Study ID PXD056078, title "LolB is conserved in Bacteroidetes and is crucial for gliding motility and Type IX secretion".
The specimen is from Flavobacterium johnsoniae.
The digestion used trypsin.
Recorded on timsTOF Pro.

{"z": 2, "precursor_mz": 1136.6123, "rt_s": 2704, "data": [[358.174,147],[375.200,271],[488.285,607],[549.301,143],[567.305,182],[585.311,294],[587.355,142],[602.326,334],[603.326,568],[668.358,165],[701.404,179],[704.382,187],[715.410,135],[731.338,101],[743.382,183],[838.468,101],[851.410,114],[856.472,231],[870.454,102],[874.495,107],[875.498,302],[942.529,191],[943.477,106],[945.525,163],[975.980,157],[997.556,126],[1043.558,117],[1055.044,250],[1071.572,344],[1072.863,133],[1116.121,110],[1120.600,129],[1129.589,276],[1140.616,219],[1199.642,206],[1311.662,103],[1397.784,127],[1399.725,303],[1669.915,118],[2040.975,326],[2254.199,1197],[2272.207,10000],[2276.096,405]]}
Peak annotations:
y3-NH3+ 358.174
y3+ 375.200
y4+ 488.285
y5+ 602.326
b6+ 603.326
b7+ 704.382
y6+ 715.410
b8-H2O+ 743.382
b9-H2O+ 856.472
b9+ 874.495
y8+ 942.529
b10+ 945.525
y9+ 1071.572
y10+ 1199.642
y15+ 1669.915
precursor+ 2272.207
Peptide: TLTSTVTGIAQQENLLNINNK
ID confidence: 99%
Calculated mass: 2271.2070 Da
Mass error: +1.3 ppm
Intensity explained: 70%
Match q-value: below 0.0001
Source protein: CubicO group peptidase, beta-lactamase class C family (SAMN05444388_102558, A0A1M5JJ43)
Protein's organism: Flavobacterium johnsoniae
Precursor neutral mass: 2271.210 Da